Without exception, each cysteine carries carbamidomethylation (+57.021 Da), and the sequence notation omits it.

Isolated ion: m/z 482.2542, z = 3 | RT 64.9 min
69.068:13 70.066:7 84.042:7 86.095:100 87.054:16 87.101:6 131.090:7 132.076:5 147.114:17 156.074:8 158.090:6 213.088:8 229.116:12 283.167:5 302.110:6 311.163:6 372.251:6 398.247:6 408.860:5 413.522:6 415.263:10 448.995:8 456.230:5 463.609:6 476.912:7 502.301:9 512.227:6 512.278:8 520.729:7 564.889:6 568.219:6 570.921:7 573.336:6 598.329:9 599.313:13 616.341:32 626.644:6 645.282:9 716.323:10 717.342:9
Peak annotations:
y1+: 147.114
y3+: 415.263
y4+: 502.301
y5+: 616.341
b2+: 302.110
b5+: 645.282
b6+: 716.323
y3-NH3+: 398.247
y5-H2O+: 598.329
y5-NH3+: 599.313
int. DI: 229.116
imm(P): 70.066
imm(L/I): 86.095
imm(N): 87.054
Possible peptides:
* WDIETAINSPK[+43.0058]K (0.85)
Modified residues: carbamylation on K11 | Error: +3.4 ppm | Explained intensity: 60% | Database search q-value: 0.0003 | Taxon: Haloferax mediterranei | Stretches of unproven order: W1-D2, I3-T5, P10-K11

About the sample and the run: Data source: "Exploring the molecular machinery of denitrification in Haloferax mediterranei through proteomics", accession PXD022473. Origin (species): Haloferax mediterranei ATCC 33500. Recorded for this sample: strain: R-4 (ATCC 33500); material: membrane fraction (detergent micelles); genotype: wild type; treatment: anaerobic with 50 mM nitrate (denitrifying); time: 6 days anaerobic incubation; medium: 20% salt water with 0.5% yeast extract; extract: Triton X-100 solubilised membrane proteins; method: reversed-phase peptide LC, positive ESI QTOF, Auto MS/MS. The digest was prepared with trypsin. The fragments were produced by CID.